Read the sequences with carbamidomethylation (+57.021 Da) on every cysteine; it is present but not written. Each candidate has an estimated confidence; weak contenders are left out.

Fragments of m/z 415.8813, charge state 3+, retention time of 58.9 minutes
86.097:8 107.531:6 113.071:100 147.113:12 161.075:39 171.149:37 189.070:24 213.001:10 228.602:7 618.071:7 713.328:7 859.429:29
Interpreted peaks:
- 86.097: imm. L/I
- 147.113: y1
- 161.075: a2
- 189.070: b2
- 859.429: y7
Candidates, best first:
1. GMVVDEAHFIK - 90%
PTMs: none | Elemental formula: C56H88N14O16S | Share of listed intensity explained: 39% | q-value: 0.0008 | Neutral mass: 1244.622 Da

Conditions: Sample species: Microbacterium sp. Recorded for this sample: strain: Viu2A. Digestion was done with trypsin. Spectrometer: Q Exactive HF.